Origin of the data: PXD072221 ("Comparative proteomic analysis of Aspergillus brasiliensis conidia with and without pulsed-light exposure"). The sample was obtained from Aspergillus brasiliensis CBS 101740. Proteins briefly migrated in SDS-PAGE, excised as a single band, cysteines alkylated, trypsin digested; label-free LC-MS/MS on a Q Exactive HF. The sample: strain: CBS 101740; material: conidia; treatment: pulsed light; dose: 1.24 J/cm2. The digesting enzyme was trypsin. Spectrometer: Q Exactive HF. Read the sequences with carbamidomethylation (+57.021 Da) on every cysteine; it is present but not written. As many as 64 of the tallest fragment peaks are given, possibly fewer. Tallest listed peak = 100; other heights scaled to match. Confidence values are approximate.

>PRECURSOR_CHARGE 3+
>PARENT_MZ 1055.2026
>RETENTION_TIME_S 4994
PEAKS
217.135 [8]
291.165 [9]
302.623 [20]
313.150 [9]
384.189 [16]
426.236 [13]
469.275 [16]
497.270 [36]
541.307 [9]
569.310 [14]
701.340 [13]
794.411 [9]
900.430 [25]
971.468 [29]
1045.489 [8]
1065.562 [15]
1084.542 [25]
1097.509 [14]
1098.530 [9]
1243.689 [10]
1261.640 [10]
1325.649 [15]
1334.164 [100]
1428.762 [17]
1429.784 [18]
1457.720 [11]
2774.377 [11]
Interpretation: APSQLPPIFNPTSQDIEMLLAAQCHLGSK
Probability: 0.90
Mods: only the fixed ones
Monoisotopic mass: 3162.5842 Da
Precursor error: +0.6 ppm
Explained intensity: 72%
Backbone bonds with an ion: 10 of 28
Protein: Small ribosomal subunit protein uS2 (RPS0, A0A1L9UW38)
Order not fixed by the main ion series: A1-Q4, P6-N10, P11-I16, E17-L19, A22-Q23, H25-L26, G27-K29
What each peak is:
| m/z | ion |
|---|---|
| 291.17 | y3 |
| 313.15 | internal PSQ |
| 384.19 | b4 |
| 426.24 | internal PSQL |
| 469.28 | a5 |
| 497.27 | b5 |
| 541.31 | y5 |
| 701.34 | y6 |
| 900.43 | y8 |
| 971.47 | y9 |
| 1065.56 | b10 |
| 1084.54 | y10 |
| 1098.53 | y20-NH3^2+ |
| 1325.65 | y24-NH3^2+ |
| 1334.16 | y24^2+ |
| 1457.72 | y13 |